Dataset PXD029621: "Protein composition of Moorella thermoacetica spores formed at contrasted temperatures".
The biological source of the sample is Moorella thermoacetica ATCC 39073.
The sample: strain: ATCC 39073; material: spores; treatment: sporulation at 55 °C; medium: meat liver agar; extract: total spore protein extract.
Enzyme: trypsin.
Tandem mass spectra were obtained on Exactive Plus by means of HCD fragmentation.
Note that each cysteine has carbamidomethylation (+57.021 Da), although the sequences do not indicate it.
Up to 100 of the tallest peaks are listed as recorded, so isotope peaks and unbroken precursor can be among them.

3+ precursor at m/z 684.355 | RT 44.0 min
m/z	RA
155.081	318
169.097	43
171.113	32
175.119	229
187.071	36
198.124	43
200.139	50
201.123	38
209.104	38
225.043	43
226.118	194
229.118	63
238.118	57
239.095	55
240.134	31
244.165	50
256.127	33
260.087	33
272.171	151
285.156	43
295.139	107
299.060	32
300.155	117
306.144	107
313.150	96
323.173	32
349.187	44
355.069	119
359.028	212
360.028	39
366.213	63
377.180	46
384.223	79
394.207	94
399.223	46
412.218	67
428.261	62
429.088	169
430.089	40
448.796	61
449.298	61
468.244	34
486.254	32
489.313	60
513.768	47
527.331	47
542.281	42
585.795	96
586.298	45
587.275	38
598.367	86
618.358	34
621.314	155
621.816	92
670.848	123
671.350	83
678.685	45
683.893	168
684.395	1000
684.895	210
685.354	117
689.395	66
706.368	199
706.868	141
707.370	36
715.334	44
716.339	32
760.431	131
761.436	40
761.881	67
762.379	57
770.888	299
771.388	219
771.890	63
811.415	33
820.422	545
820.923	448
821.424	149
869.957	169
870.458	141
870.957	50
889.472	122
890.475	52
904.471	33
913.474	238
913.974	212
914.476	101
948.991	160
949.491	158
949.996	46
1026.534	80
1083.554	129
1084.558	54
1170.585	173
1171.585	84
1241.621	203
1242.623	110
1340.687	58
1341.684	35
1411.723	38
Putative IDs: {"GPASVVEAVASGHEAAESVKR": "99%"}
PTMs: none | Calculated mass: 2050.0443 Da | Intensity explained: 69% | Backbone bonds with an ion: 17 of 20 | Order not shown by the fragments: G1-P2, S18-K20
Explained peaks:
b2 155.081
internal PA 169.097
internal AV 171.113
y1 175.119
a3 198.124
internal VE-CO 201.123
b3 226.118
internal VE 229.118
internal PAS-H2O 238.118
internal PAS 256.127
a4 285.156
b4-H2O 295.139
internal VEA 300.155
b4 313.150
a5 384.223
b5-H2O 394.207
internal VVEA 399.223
b5 412.218
y4 489.313
y9²⁺ 513.768
y10²⁺ 542.281
y11²⁺ 585.795
y11²⁺ M+1 586.298
y5 618.358
y12²⁺ 621.314
y12²⁺ M+1 621.816
y13²⁺ 670.848
y13²⁺ M+1 671.350
precursor-NH3³⁺ 678.685
y6 689.395
y14²⁺ 706.368
y14²⁺ M+1 706.868
y14²⁺ M+2 707.370
y7 760.431
y7 M+1 761.436
y15-H2O²⁺ 761.881
y15-H2O²⁺ M+1 762.379
y15²⁺ 770.888
y15²⁺ M+1 771.388
y15²⁺ M+2 771.890
y16-H2O²⁺ 811.415
y16²⁺ 820.422
y16²⁺ M+1 820.923
y16²⁺ M+2 821.424
y17²⁺ 869.957
y17²⁺ M+1 870.458
y17²⁺ M+2 870.957
y8 889.472
y8 M+1 890.475
y18-H2O²⁺ 904.471
y18²⁺ 913.474
y18²⁺ M+1 913.974
y18²⁺ M+2 914.476
y19²⁺ 948.991
y19²⁺ M+1 949.491
y19²⁺ M+2 949.996
y9 1026.534
y10 1083.554
y10 M+1 1084.558
y11 1170.585
y11 M+1 1171.585
y12 1241.621
y12 M+1 1242.623
y13 1340.687
y13 M+1 1341.684
y14 1411.723